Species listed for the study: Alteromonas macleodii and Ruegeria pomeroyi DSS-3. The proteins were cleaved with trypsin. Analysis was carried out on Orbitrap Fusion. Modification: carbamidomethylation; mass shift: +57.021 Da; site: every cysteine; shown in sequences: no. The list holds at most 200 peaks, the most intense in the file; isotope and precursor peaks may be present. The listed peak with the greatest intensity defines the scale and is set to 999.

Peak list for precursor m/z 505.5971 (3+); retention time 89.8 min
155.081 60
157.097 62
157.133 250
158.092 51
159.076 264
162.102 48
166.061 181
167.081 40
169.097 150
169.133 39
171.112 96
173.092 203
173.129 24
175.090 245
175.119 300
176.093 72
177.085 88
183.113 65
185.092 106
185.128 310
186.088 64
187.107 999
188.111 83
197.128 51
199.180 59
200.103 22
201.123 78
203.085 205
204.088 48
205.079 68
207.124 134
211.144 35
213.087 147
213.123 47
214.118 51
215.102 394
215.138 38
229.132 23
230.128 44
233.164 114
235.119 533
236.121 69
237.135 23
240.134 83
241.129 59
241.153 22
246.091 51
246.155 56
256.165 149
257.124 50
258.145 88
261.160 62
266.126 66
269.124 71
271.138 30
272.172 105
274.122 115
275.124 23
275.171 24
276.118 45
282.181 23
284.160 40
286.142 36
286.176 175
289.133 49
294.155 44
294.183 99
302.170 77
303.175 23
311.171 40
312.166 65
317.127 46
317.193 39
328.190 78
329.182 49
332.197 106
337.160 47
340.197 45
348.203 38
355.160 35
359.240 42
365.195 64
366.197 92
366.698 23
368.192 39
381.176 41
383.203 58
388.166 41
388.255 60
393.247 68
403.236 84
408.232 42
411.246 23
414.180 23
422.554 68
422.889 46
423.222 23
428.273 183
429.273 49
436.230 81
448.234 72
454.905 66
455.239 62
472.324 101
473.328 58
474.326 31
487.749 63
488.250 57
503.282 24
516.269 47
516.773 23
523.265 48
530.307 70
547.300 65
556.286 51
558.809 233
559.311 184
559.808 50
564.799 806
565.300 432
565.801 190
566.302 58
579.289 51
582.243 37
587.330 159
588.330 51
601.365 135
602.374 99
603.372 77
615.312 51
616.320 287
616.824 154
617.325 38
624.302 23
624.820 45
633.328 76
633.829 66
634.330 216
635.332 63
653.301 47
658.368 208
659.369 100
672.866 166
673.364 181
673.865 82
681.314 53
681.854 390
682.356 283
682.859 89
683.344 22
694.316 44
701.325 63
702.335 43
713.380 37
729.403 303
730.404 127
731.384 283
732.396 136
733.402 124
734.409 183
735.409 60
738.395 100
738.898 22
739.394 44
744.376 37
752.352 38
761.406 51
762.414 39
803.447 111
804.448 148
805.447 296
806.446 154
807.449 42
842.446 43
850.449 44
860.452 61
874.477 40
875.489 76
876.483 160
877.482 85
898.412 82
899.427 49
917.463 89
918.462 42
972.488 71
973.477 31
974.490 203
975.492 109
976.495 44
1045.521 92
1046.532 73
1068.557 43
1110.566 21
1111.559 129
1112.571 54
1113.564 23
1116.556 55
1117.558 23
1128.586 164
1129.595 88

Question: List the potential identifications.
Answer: {"DVIAAAGGMAAGHVFK": 0.99}

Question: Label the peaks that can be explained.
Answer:
| m/z | ion |
|---|---|
| 186.088 | int AGG |
| 187.107 | a2 |
| 188.111 | a2 13C |
| 197.128 | y3++ |
| 200.103 | int AAG |
| 214.118 | int AAA |
| 215.102 | b2 |
| 246.091 | int GGM |
| 256.165 | int IAA |
| 257.124 | int AAGG |
| 266.126 | int AGH |
| 271.138 | int AAAG |
| 274.122 | int MAA |
| 275.124 | int MAA 13C |
| 294.155 | int GHV |
| 294.183 | y2 |
| 317.127 | int AGGM |
| 328.190 | b3 |
| 337.160 | int AAGH |
| 365.195 | int AGHV |
| 393.247 | y3 |
| 487.749 | y10++ |
| 488.250 | y10++ 13C |
| 523.265 | y11++ |
| 530.307 | y4 |
| 587.330 | y5 |
| 588.330 | y5 13C |
| 658.368 | y6 |
| 659.369 | y6 13C |
| 729.403 | y7 |
| 730.404 | y7 13C |
| 860.452 | y8 |
| 917.463 | y9 |
| 918.462 | y9 13C |
| 974.490 | y10 |
| 975.492 | y10 13C |
| 976.495 | y10 13C2 |
| 1045.521 | y11 |
| 1046.532 | y11 13C |
| 1116.556 | y12 |
| 1117.558 | y12 13C |
Probable co-eluting peptide: TGVTAILPHPGNVFADRPR [z=4] - b2 159.076, y1 175.119, b3 258.145, y2 272.172, y3 428.273, y6 761.406, y10 1128.586